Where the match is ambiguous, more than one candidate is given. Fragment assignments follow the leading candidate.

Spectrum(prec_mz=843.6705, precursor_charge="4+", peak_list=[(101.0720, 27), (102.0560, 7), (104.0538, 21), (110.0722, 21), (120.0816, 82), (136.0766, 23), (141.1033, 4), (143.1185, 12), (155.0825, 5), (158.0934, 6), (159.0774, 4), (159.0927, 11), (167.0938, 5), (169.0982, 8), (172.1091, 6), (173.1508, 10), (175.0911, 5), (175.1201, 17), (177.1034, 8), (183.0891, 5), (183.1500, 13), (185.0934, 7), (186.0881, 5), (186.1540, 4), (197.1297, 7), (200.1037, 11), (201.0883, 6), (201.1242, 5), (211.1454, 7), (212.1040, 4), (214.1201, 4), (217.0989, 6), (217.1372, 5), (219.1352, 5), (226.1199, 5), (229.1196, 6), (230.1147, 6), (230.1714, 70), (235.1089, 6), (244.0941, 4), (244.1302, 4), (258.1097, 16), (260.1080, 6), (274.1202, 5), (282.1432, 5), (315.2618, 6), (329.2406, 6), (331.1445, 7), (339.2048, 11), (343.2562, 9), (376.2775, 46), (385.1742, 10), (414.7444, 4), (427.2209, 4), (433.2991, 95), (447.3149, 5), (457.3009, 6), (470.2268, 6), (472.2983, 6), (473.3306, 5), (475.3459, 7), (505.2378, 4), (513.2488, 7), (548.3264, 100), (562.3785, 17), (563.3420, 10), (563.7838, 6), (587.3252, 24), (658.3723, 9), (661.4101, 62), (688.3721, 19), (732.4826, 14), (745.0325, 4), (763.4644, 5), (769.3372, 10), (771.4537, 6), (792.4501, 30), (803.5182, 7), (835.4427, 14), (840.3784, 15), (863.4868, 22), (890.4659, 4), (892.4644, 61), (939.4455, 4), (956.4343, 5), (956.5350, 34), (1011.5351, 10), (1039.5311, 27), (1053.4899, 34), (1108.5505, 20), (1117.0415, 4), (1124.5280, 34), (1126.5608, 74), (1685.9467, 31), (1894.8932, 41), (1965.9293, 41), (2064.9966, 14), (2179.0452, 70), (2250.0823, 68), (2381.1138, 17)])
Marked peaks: 101.0720 Q immonium, 102.0560 E immonium, 104.0538 M immonium, 110.0722 H immonium, 120.0816 F immonium, 141.1033 internal PA-CO, 158.0934 internal NA-CO, 169.0982 internal PA, 172.1091 internal QA-CO, 185.0934 internal SP, 186.0881 internal NA, 200.1037 internal QA, 201.1242 internal ID-CO, 214.1201 internal VN, 217.0989 internal FS-H2O, 226.1199 internal PAG, 229.1196 internal ID, 230.1714 tag ion, 235.1089 internal FS, 260.1080 internal MQ, 282.1432 internal SPP, 315.2618 a1, 331.1445 internal AMQ, 343.2562 b1, 376.2775 y1, 433.2991 y2, 472.2983 b2, 548.3264 y3, 587.3252 b3, 661.4101 y4, 688.3721 b4, 792.4501 y5, 835.4427 b5, 863.4868 y6, 892.4644 b6, 1011.5351 a7, 1039.5311 b7, 1108.5505 b8-H2O, 1117.0415 b20-NH3++, 1126.5608 b8, 1894.8932 b16, 1965.9293 b17, 2064.9966 b18, 2179.0452 b19, 2250.0823 b20, 2381.1138 b21
Top hit: [+229.1629]-IEDTFGFSPPAGHGHDAVNAMQAMIDGK[+229.1629] - confident, 99%
Modifications: a TMT 6/10/11-plex tag on the N-terminus and a TMT 6/10/11-plex tag on K28
Error: +1.4 ppm
Species: Cupriavidus necator
Neutral mass: 3370.653 Da
Order not shown by the fragments: P9-D16

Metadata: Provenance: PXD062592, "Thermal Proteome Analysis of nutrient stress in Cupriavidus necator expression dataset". Sample origin: Cupriavidus necator H16. Conditions of this sample: strain: H16; material: cells. Enzyme: trypsin. Instrument used: Q Exactive. Note that fragments of known charge are reported as if singly charged.